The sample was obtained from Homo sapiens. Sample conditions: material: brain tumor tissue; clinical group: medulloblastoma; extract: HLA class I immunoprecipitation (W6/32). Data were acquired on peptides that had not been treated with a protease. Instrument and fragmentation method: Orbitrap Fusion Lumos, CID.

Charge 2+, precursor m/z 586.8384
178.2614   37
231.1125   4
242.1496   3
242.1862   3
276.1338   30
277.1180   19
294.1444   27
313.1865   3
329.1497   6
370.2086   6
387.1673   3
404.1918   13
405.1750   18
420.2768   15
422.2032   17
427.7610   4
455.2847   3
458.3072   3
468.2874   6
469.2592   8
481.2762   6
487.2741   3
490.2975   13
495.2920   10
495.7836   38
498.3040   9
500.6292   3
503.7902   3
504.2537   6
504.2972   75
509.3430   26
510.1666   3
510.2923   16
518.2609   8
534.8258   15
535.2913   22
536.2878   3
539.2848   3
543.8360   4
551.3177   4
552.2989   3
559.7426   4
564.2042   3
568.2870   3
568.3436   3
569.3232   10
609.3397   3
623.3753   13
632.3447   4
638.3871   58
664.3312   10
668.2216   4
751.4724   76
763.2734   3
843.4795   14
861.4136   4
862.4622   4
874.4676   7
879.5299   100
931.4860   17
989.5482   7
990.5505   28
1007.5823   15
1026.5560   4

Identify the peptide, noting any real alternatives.
KLGPLEIQQF, 99%

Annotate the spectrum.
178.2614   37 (none)
231.1125   4 (none)
242.1496   3 (int IQ)
242.1862   3 (b2)
276.1338   30 (y2-H2O)
277.1180   19 (y2-NH3)
294.1444   27 (y2)
313.1865   3 (none)
329.1497   6 (none)
370.2086   6 (int IQQ)
387.1673   3 (none)
404.1918   13 (y3-H2O)
405.1750   18 (y3-NH3)
420.2768   15 (none)
422.2032   17 (y3)
427.7610   4 (none)
455.2847   3 (none)
458.3072   3 (none)
468.2874   6 (none)
469.2592   8 (none)
481.2762   6 (none)
487.2741   3 (none)
490.2975   13 (none)
495.2920   10 (b9-H2O 2+)
495.7836   38 (b9-NH3 2+)
498.3040   9 (none)
500.6292   3 (none)
503.7902   3 (none)
504.2537   6 (none)
504.2972   75 (b9 2+)
509.3430   26 (b5)
510.1666   3 (none)
510.2923   16 (none)
518.2609   8 (y4-NH3)
534.8258   15 (none)
535.2913   22 (y4)
536.2878   3 (none)
539.2848   3 (none)
543.8360   4 (none)
551.3177   4 (none)
552.2989   3 (none)
559.7426   4 (none)
564.2042   3 (none)
568.2870   3 (none)
568.3436   3 (none)
569.3232   10 (none)
609.3397   3 (none)
623.3753   13 (none)
632.3447   4 (none)
638.3871   58 (b6)
664.3312   10 (y5)
668.2216   4 (none)
751.4724   76 (b7)
763.2734   3 (none)
843.4795   14 (none)
861.4136   4 (none)
862.4622   4 (none)
874.4676   7 (y7)
879.5299   100 (b8)
931.4860   17 (y8)
989.5482   7 (none)
990.5505   28 (none)
1007.5823   15 (b9)
1026.5560   4 (y9-H2O)

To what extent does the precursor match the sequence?
With a calculated m/z of 586.8373, the error comes to +1.8 ppm.

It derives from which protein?
Cerebral cavernous malformations 2 protein-like (CCM2L, Q9NUG4), residues 425 to 434.